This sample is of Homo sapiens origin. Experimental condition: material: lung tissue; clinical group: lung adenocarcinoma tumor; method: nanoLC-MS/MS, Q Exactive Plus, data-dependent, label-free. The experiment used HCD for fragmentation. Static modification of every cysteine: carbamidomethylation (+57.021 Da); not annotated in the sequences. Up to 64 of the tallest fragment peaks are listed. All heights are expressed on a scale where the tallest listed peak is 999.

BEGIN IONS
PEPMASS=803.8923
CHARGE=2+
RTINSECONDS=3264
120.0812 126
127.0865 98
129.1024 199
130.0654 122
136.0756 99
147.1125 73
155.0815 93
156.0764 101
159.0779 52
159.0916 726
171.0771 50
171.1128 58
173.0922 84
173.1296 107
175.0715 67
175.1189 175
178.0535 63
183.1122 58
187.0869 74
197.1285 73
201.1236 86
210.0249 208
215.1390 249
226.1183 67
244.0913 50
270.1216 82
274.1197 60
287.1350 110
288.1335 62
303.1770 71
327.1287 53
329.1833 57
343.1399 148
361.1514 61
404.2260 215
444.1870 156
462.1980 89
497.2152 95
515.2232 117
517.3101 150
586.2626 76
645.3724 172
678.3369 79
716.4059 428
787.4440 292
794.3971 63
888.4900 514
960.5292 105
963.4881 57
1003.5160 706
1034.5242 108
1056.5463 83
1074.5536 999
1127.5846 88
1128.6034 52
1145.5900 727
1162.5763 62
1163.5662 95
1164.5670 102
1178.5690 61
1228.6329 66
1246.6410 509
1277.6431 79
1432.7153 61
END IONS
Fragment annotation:
175.1189 → y1 +R
303.1770 → y2 +Q
404.2260 → y3 +T
517.3101 → y4 +I
645.3724 → y5 +Q
716.4059 → y6 +A
787.4440 → y7 +A
888.4900 → y8 +T
1003.5160 → y9 +D
1074.5536 → y10 +A
1145.5900 → y11 +A
1246.6410 → y12 +T
1432.7153 → y13 +W
175.0715 → b2 +SS
361.1514 → b3 +W
462.1980 → b4 +T
1056.5463 → y10-18
1127.5846 → y11-18
1228.6329 → y12-18
343.1399 → b3-18
444.1870 → b4-18
515.2232 → b5-18
586.2626 → b6-18
155.0815 → int TA-18
173.0922 → int TA
197.1285 → int IT-18
215.1390 → int IT
270.1216 → int WT-18
274.1197 → int SW
288.1335 → int WT
159.0916 → W immonium
Best hit: SSWTAADTAAQITQR
How sure: 99%
Close rivals: n/a
Calculated mass: 1605.7747 Da | Explained intensity: 72% | Backbone bonds with an ion: 13 of 14 | Measured neutral mass: 1605.770 Da | Stretches of unproven order: none